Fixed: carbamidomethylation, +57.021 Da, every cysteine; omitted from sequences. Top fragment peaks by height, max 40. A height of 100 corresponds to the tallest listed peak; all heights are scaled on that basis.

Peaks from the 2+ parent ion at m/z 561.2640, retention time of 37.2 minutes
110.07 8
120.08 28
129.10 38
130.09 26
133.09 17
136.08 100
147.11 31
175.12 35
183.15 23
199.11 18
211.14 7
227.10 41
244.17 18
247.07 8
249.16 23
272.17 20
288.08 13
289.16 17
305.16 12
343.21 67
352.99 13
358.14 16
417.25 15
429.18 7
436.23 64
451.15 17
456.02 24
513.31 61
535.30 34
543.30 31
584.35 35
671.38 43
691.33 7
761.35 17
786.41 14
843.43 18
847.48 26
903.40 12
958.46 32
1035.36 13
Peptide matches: {"YN[Deamidated]GDSAGLPAR": "99%"}
Error: -1.3 ppm
Bonds covered: 8 of 10
Protein: Ubiquitin-like modifier-activating enzyme ATG7 (ATG7, O95352)
Protein's organism: Homo sapiens
Neutral mass: 1120.513 Da
Order not fixed by the main ion series: G7-L8, P9-A10
What each peak is: 136.08 (imm(Y)), 175.12 (y1), 183.15 (LP-CO internal), 211.14 (LP internal), 288.08 (N[Deamidated]GD internal), 343.21 (y3), 451.15 (b4), 513.31 (y5), 584.35 (y6), 671.38 (y7), 786.41 (y8), 843.43 (y9), 958.46 (y10)

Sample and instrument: Organism: Homo sapiens. Precursor fragmentation: HCD.